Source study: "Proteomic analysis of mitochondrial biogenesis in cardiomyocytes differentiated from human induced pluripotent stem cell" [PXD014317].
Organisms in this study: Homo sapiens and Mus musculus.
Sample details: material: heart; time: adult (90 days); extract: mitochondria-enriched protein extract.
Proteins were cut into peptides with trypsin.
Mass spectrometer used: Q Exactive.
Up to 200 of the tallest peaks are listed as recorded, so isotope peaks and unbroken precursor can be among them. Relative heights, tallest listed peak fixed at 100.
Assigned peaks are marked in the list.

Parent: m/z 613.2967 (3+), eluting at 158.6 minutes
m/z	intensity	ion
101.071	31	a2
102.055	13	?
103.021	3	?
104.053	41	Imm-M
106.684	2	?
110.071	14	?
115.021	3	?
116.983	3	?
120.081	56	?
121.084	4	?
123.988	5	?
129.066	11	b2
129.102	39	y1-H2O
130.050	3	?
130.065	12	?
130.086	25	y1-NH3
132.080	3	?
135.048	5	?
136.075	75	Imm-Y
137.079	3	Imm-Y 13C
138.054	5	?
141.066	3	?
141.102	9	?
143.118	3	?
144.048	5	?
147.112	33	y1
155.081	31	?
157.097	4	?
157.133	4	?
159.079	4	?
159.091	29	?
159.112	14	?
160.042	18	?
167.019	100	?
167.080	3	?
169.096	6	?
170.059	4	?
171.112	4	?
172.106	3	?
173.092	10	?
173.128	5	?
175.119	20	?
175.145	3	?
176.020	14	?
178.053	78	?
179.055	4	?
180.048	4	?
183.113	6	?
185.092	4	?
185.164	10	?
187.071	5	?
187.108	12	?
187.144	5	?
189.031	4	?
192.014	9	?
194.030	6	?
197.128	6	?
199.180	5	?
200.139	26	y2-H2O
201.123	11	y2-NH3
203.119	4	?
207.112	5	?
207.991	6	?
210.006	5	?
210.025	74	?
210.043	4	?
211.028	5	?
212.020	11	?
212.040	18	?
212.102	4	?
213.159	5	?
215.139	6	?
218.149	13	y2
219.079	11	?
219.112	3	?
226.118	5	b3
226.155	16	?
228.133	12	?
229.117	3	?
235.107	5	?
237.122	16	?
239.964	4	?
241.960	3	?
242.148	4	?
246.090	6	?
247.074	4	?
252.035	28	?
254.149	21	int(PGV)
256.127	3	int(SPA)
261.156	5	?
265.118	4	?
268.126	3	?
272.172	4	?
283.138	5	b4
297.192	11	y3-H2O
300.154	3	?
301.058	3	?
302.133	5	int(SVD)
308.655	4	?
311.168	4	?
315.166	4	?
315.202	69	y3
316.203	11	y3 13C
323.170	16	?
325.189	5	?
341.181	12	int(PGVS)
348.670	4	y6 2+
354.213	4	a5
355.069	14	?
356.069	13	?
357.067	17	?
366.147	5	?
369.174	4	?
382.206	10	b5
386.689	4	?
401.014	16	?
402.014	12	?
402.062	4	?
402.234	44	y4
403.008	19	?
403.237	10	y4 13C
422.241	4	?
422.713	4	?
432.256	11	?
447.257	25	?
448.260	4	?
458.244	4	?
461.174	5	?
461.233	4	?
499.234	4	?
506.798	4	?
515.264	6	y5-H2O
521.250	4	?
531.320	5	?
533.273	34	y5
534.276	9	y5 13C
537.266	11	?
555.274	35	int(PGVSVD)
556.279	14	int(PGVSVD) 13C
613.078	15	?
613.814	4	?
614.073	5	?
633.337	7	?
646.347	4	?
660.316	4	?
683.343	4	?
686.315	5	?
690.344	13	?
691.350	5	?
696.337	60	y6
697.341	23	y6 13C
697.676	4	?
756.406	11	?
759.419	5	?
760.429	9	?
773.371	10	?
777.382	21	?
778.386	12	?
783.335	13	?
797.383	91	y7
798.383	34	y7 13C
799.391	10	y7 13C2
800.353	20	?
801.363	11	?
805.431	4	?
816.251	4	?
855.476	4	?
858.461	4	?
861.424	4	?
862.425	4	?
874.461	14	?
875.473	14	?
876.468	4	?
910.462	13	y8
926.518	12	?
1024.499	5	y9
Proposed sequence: GAPGVSVDMNITYMSPAK
Confidence: firm
Runners-up: none in contention
Modified residues: none
Chemical formula: C79H128N20O26S2
Calculated mass: 1836.8750 Da
Error: -3.7 ppm
Matched intensity: 39%
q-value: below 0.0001
Precursor neutral mass: 1836.868 Da
Stretches of unproven order: G1-A2, S6-M9